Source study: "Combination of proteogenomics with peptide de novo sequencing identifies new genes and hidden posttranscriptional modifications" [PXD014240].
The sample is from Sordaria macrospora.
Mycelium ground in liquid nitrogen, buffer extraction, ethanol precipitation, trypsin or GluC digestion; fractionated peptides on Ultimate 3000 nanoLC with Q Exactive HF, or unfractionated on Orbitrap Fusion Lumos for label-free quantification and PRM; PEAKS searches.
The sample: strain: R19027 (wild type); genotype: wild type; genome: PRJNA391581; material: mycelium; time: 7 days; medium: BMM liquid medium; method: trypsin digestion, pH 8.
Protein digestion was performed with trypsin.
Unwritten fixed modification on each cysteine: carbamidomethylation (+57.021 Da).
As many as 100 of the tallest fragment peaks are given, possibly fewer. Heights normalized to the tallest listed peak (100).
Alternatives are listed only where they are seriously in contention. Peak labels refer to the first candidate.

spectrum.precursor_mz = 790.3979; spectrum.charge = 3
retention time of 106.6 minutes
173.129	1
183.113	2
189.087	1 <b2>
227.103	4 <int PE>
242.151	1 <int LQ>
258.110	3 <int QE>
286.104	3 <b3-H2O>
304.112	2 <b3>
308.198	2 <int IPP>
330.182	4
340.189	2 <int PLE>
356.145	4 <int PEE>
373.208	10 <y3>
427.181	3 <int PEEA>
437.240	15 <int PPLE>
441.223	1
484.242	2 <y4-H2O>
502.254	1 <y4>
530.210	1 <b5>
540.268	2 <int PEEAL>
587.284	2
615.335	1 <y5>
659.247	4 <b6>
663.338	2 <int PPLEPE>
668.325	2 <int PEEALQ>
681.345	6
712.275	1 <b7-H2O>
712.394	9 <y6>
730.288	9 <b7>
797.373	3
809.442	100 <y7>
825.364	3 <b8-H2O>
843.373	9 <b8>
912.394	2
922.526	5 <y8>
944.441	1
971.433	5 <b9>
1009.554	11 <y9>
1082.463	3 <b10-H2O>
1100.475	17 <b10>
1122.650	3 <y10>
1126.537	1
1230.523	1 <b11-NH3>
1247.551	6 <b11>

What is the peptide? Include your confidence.
TSDPEEALQEFLSIPPLEPEK (confidence 99%)

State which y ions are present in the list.
y3, y4, y5, y6, y7, y8, y9 and y10.